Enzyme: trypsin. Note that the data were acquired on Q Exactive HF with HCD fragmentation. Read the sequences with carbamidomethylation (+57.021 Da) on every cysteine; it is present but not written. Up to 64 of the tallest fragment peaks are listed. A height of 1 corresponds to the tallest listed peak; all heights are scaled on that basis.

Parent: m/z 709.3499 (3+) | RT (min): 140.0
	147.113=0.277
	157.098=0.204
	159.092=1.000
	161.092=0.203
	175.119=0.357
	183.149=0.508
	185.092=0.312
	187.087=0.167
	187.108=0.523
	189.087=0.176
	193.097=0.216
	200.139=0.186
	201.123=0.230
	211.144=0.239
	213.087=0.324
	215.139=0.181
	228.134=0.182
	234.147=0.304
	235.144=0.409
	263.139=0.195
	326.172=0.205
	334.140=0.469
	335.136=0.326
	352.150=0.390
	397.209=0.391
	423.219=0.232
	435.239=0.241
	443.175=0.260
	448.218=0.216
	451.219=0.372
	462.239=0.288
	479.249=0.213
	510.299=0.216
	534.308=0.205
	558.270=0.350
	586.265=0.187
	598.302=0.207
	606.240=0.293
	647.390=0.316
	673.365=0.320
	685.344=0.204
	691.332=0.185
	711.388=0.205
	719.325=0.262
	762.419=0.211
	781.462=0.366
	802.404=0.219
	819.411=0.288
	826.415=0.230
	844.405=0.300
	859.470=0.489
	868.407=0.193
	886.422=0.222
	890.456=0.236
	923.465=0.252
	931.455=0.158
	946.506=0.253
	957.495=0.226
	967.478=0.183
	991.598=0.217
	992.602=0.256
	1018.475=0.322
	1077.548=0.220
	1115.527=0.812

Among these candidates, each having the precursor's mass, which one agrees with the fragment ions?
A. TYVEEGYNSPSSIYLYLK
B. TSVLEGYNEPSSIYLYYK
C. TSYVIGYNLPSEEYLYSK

Option: C; peptide: TSYVIGYNLPSEEYLYSK. Matches among the b and y ions: 2 for A, 2 for B and 12 for C.

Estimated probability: 99%
Peak assignments:
y1 147.113
y2 234.147
y3 397.209
y4 510.299
y5 673.365
y6 802.404
y8 1018.475
y9 1115.527
y9 2+ 558.270
b2 189.087
b3 352.150
b4 451.219
b3-H2O 334.140
a2 161.092
internal GYN 335.136
internal PSEE 443.175
internal IGYN 448.218
internal PSEEY 606.240
internal PSEEYL 719.325